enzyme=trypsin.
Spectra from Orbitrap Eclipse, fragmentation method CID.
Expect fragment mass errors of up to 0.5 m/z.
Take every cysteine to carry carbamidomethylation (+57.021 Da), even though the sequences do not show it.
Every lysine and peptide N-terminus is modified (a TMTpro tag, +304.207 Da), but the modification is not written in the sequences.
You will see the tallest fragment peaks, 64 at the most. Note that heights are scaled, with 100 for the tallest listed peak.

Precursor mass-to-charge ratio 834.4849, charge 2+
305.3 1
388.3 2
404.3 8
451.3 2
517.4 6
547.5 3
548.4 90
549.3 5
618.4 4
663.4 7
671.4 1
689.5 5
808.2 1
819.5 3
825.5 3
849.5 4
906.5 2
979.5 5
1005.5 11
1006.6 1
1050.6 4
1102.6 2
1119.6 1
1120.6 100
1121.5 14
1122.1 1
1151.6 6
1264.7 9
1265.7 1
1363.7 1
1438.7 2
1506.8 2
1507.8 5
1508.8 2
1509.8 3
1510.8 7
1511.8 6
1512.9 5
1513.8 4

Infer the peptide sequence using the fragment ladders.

With a charge of 2+, the precursor at m/z 834.4849 amounts to 1666.955 Da as a neutral molecule.

y series (read from the C-terminus; start 19.018, water plus a proton):
y1 451.3: +432.3 = K(+304.21)
y2 548.4: +97.1 = P
y3 663.4: +115.0 = D
y 819.5: +156.1 = a gap that may be R, or G + V (this step gives no order)
y 979.5: +160.0 = C(+57.02)
y 1050.6: +71.1 = A
y 1151.6: +101.0 = T
y 1264.7: +113.1 = L/I
Last y -> MH+ (whole peptide): 403.3 = V with the terminal +304.21

b series, read from the N-terminus, beginning at a proton (1.007):
b1 404.3: +403.3 = V with the terminal +304.21
b2 517.4: +113.1 = L/I
b3 618.4: +101.0 = T
b4 689.5: +71.1 = A
b5 849.5: +160.0 = C(+57.02)
b6 906.5: +57.0 = G
b7 1005.5: +99.0 = V
b8 1120.6: +115.1 = D
(MH+ - H2O) less the final b ion: 529.4 = a gap that may be K(+304.21) + P (this step gives no order)

The peptide assignment is VLTACGVDPK, for which the calculated mass is 1666.957 Da. Telling L from I takes more than these masses.

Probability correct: 99%
Fragment assignments:
- b1, 404.3
- y1, 451.3
- b2, 517.4
- y2, 548.4
- y2 isotope, 549.3
- b3, 618.4
- y3, 663.4
- b4-H2O, 671.4
- b4, 689.5
- y5, 819.5
- prec-H2O²⁺, 825.5
- b5, 849.5
- b6, 906.5
- y6, 979.5
- b7, 1005.5
- b7 isotope, 1006.6
- y7, 1050.6
- b8-H2O, 1102.6
- b8, 1120.6
- b8 isotope, 1121.5
- y8, 1151.6
- y9, 1264.7
- y9 isotope, 1265.7